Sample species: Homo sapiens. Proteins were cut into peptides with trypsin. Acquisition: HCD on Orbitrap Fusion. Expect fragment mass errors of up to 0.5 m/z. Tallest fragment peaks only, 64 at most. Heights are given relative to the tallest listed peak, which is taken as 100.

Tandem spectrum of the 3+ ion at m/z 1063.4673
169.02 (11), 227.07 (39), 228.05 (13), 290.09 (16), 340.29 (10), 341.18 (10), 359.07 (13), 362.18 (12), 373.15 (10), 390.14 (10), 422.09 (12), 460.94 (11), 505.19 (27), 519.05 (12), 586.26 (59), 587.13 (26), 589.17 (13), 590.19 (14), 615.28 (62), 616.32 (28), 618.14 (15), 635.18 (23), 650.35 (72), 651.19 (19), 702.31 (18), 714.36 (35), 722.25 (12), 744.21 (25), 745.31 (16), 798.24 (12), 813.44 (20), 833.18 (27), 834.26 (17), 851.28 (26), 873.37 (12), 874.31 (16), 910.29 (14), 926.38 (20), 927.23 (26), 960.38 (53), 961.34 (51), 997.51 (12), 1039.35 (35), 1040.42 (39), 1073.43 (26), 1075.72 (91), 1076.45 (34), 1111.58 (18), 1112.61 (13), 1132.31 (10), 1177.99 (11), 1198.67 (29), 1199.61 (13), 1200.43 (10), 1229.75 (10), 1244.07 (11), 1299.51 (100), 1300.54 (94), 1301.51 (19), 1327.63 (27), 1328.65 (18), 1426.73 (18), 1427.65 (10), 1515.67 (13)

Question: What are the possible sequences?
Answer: YEEPEYDIPAFGFDSEPELSEEPVEDR
Assignment confidence: confident, 99%
Close rivals: none

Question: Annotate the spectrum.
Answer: y2 290.09 | y5 615.28 | y6 744.21 | y7 873.37 | y8 960.38 | y9 1073.43 | y11 1299.51 | y11++ 650.35 | y13 1515.67 | y19++ 1075.72 | y20++ 1132.31 | b3 422.09 | b4 519.05 | b7 926.38 | b8 1039.35 | y5 iso1 616.32 | y6 iso1 745.31 | y11 iso1 1300.54

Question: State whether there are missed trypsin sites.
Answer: There are none.